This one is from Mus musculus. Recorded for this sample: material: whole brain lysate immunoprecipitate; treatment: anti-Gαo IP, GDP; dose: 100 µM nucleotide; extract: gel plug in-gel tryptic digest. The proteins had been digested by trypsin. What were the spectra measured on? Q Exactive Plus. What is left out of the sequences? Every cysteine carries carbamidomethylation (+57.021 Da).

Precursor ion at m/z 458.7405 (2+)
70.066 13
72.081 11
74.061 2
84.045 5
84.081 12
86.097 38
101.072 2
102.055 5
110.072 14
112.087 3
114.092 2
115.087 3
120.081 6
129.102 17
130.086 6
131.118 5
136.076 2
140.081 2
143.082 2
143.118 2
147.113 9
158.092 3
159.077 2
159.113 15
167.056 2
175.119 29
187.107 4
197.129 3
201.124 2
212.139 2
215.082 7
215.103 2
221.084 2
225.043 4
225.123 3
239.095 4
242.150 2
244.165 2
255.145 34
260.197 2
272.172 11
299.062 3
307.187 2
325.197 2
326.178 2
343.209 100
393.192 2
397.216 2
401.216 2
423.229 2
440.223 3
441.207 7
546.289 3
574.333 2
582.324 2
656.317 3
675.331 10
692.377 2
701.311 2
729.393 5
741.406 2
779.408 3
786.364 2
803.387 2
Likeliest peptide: LQEELER, probability 0.80; or LQLEEER, probability 0.05
Observed mass: 915.466 Da
Fragment ions for the leading candidate:
86.097 imm. L/I
175.119 y1
675.331 y5
102.055 imm. E
84.045 imm. E-18
225.123 b2-17
112.087 imm. R-17
158.092 y1-17
546.289 y4
242.150 b2
786.364 y6-17
803.387 y6
393.192 y6-18(2+)
101.072 imm. Q